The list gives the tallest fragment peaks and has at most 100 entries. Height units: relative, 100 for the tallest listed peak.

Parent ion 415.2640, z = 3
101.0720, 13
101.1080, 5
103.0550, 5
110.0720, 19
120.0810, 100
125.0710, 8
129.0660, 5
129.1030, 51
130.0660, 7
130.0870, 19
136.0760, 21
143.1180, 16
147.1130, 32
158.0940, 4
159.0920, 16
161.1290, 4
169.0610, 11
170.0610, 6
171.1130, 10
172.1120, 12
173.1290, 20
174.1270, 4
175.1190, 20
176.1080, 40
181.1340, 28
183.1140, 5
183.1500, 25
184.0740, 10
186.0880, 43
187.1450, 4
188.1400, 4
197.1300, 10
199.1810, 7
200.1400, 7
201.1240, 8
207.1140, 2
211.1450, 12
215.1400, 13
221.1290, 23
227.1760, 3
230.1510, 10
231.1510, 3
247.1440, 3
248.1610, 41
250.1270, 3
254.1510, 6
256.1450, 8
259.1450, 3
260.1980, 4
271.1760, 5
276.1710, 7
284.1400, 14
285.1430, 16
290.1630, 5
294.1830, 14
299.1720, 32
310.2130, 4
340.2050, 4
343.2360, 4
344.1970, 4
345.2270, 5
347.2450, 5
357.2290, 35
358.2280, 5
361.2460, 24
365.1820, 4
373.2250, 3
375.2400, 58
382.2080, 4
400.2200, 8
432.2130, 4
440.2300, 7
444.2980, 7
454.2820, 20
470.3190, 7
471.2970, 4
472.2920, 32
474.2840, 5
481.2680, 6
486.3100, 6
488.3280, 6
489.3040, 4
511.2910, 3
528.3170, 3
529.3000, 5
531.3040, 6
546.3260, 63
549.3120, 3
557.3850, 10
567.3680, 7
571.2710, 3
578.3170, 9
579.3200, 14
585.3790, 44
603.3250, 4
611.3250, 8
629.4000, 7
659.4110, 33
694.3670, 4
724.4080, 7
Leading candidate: KFVPLLGQLTK, probability 99%
Mods: none | Elemental formula: C60H102N14O14 | Calculated monoisotopic mass: 1242.7700 Da | Error: +0.1 ppm | Intensity explained: 63% | Protein match: DNA-directed RNA polymerase subunit (NCU01638, F5HFM2) | Protein's organism: Neurospora crassa | Precursor neutral mass: 1242.770 Da | Stretches of unproven order: K1-F2
Explained peaks: 120.0810 imm(F) | 546.3260 y5 | 375.2400 b3 | 129.1030 y1-H2O | 585.3790 b5 | 186.0880 internal-GQ | 248.1610 y2 | 357.2290 b3-H2O | 659.4110 y6 | 147.1130 y1 | 472.2920 b4 | 299.1720 internal-LGQ | 183.1500 internal-PL-CO | 361.2460 y3 | 454.2820 b4-H2O | 130.0870 y1-NH3 | 143.1180 internal-LG-CO | 215.1400 internal-LT | 101.0720 imm(Q) | 211.1450 internal-PL | 230.1510 y2-H2O | 171.1130 internal-LG | 557.3850 a5 | 197.1300 internal-VP | 400.2200 internal-GQLT | 567.3680 b5-H2O | 199.1810 internal-LL-CO | 444.2980 a4 | 276.1710 b2 | 347.2450 a3 | 101.1080 a1 | 529.3000 y5-NH3 | 158.0940 internal-GQ-CO | 187.1450 internal-LT-CO | 343.2360 y3-H2O | 310.2130 internal-VPL | 471.2970 y4-H2O | 344.1970 internal-FVP | 489.3040 y4 | 259.1450 b2-NH3 | 247.1440 internal-FV | 227.1760 internal-LL | 528.3170 y5-H2O

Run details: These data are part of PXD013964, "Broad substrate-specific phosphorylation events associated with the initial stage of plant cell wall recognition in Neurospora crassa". Sample: Neurospora crassa. Sample details: strain: FGSC 2489; genotype: wild type; medium: Vogel's salts, pre-grown on 2% sucrose; treatment: cellobiose; dose: 0.5%; time: 2 minute. Cleavage enzyme: trypsin. Data acquired on Q Exactive.